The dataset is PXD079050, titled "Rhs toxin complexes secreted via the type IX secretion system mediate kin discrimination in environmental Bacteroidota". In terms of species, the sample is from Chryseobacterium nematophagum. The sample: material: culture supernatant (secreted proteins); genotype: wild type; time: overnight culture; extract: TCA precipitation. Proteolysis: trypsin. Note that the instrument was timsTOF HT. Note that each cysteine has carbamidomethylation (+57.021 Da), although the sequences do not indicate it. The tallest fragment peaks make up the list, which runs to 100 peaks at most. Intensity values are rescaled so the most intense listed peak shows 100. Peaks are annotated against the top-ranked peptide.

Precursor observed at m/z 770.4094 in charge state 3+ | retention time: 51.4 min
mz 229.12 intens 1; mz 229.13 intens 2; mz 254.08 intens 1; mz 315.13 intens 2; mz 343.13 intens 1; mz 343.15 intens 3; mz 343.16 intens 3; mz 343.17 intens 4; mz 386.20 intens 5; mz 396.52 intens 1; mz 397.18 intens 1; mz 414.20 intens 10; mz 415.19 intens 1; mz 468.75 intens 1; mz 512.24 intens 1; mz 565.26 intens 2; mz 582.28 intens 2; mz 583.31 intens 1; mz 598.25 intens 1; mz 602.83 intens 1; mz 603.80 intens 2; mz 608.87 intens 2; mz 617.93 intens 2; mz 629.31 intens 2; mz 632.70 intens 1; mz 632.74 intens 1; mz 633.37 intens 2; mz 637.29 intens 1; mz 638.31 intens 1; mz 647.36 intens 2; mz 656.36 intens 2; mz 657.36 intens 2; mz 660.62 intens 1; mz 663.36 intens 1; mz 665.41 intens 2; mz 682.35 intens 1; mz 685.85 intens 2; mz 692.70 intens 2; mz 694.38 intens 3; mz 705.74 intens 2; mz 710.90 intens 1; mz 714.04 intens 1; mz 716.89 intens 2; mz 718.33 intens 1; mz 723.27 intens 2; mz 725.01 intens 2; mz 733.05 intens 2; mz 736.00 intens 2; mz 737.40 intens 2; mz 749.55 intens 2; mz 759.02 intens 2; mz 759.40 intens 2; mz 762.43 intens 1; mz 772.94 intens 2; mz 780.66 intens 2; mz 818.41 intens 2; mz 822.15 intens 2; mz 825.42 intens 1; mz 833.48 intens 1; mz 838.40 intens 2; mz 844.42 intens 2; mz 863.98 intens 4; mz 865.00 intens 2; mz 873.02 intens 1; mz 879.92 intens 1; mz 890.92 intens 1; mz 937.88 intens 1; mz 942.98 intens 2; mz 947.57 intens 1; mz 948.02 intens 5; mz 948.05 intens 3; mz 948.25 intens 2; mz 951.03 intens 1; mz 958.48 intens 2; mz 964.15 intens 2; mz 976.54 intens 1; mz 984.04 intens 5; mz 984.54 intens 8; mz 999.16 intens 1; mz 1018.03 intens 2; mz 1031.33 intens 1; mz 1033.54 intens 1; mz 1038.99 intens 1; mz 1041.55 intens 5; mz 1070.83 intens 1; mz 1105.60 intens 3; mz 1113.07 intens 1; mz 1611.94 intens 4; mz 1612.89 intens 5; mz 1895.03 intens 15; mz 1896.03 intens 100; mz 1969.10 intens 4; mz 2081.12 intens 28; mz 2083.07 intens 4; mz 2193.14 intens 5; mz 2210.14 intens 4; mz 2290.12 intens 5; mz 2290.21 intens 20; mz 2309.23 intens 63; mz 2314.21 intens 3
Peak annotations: {"665.41": "y11^2", "1612.89": "y14", "1896.03": "y17", "984.04": "y18^2", "656.36": "y18^3", "2081.12": "y19", "2210.14": "y20", "1105.60": "y20^2", "229.12": "b2", "343.16": "b3", "414.20": "b4", "582.28": "b6", "818.41": "b15^2", "762.43": "y13-H2O^2", "2193.14": "y20-NH3", "397.18": "b4-NH3", "565.26": "b6-NH3", "386.20": "a4", "2309.23": "parent", "315.13": "int. ENA", "984.54": "y18^2 13C"}
Sequence: VENAPADAPN[Deamidated]IRCILLEVVSK [15%]; alternatively VENAPADAPNIRCILLEVVSK at M+1 [5%]; alternatively VEN[Deamidated]APADAPNIRCILLEVVSK [5%]